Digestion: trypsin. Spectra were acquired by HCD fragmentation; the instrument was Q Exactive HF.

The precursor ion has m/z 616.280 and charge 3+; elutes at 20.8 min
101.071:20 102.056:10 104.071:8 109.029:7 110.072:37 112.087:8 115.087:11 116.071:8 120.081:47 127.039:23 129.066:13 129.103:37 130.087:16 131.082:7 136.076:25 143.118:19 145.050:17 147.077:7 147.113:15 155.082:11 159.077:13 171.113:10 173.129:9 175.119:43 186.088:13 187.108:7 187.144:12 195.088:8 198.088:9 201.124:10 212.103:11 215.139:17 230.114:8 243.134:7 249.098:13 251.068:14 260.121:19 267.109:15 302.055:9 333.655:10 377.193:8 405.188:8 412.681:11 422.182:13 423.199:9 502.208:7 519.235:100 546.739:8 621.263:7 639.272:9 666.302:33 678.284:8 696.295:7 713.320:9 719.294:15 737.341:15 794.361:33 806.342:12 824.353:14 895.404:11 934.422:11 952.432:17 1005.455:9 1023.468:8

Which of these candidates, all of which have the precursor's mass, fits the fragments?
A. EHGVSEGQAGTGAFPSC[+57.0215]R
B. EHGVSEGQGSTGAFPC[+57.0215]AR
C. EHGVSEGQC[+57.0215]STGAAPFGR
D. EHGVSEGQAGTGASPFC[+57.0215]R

The answer is A.

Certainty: 0.99
Fragment annotation:
| m/z | ion |
|---|---|
| 101.07 | Imm-Q |
| 102.06 | a1 |
| 110.07 | Imm-H |
| 112.09 | Imm-R-NH3 |
| 120.08 | Imm-F |
| 129.07 | int. AG |
| 131.08 | int. GT-CO |
| 159.08 | int. GT |
| 175.12 | y1 |
| 186.09 | int. GQ |
| 187.11 | int. VS |
| 195.09 | int. HG |
| 212.10 | b4^2+ |
| 230.11 | int. AGT |
| 249.10 | b2-H2O |
| 260.12 | y4^2+ |
| 267.11 | b2 |
| 333.66 | y5^2+ |
| 405.19 | b4-H2O |
| 412.68 | b8^2+ |
| 422.18 | y3 |
| 423.20 | b4 |
| 502.21 | y4-NH3 |
| 519.24 | y4 |
| 546.74 | b12-H2O^2+ |
| 621.26 | b6-H2O |
| 639.27 | b6 |
| 666.30 | y5 |
| 678.28 | b7-H2O |
| 696.30 | b7 |
| 713.32 | b15^2+ |
| 737.34 | y6 |
| 794.36 | y7 |
| 806.34 | b8-H2O |
| 824.35 | b8 |
| 934.42 | y9-H2O |
| 952.43 | y9 |
| 1005.46 | y10-H2O |
| 1023.47 | y10 |